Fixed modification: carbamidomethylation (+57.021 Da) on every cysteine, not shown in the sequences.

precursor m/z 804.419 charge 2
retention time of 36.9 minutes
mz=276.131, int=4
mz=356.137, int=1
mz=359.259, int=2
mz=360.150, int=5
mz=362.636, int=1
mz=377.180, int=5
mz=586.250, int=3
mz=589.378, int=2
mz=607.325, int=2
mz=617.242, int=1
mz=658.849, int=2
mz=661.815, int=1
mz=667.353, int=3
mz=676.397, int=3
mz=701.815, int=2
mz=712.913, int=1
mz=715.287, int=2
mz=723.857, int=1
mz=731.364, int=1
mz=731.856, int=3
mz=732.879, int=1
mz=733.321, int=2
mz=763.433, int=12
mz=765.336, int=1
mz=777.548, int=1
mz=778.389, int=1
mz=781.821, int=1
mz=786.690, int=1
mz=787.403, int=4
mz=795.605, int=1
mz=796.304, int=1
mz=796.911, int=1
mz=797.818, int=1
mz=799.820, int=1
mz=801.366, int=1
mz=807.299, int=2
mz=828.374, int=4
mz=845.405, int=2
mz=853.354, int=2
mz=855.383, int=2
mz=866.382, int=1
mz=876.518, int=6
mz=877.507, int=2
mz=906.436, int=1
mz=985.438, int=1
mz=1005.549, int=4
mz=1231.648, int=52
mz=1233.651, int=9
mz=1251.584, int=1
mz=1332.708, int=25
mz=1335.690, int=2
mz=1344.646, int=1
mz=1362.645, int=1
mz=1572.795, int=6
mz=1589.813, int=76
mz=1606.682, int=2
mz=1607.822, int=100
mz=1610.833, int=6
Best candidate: QFTPEEISSMVLVK (0.99)
PTMs: none; Formula: C72H118N16O23S; Monoisotopic mass: 1606.8276 Da; Explained intensity: 61%; Bonds covered: 9 of 13; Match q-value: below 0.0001; Source protein: Heat shock protein 70 (PDIGIT_LOCUS3499, A0A9W4XRU6); Residues: 111-124; Stretches of unproven order: Q1-F2, P4-E5, M10-V11, V13-K14
Identified fragments: 276.131 -> b2, 359.259 -> y3, 360.150 -> b3-NH3, 377.180 -> b3, 586.250 -> b5-NH3, 589.378 -> y5, 607.325 -> y11-H2O 2+, 676.397 -> y6, 715.287 -> b6-NH3, 763.433 -> y7, 828.374 -> b7-NH3, 845.405 -> b7, 876.518 -> y8, 1005.549 -> y9, 1231.648 -> y11, 1332.708 -> y12, 1344.646 -> b12-H2O, 1362.645 -> b12, 1607.822 -> precursor

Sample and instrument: The sample comes from Periconia digitata. The sample: strain: Y3 (CNCM I-4278); material: mycelium. The proteins were cleaved with trypsin. For these measurements the instrument was timsTOF Pro.